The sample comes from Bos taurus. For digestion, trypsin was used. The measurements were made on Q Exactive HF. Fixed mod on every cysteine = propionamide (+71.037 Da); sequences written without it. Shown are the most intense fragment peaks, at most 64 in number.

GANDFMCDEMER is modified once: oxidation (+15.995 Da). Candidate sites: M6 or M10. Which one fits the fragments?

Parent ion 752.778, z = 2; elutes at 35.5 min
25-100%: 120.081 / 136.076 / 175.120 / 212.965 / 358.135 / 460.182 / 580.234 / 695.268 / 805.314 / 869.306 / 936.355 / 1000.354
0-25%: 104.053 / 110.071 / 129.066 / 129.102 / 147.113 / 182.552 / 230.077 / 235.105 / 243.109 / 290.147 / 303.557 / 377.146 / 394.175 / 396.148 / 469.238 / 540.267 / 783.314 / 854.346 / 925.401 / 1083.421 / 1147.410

Evidence: y4+ at 580.234, y5+ at 695.268 and y6+ at 869.306. Fits M10. Does not fit M6. The site of modification is M10; the peptide is GANDFMCDEM(ox)ER.

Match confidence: almost certain
Matched peaks:
| m/z | ion |
|---|---|
| 104.053 | imm M |
| 120.081 | imm F |
| 129.066 | b2+ |
| 175.120 | y1+ |
| 230.077 | internal ND |
| 243.109 | b3+ |
| 358.135 | b4+ |
| 377.146 | internal NDF |
| 580.234 | y4+ |
| 695.268 | y5+ |
| 805.314 | y6-CH4SO+ |
| 869.306 | y6+ |
| 936.355 | y7-CH4SO+ |
| 1000.354 | y7+ |
| 1083.421 | y8-CH4SO+ |
| 1147.410 | y8+ |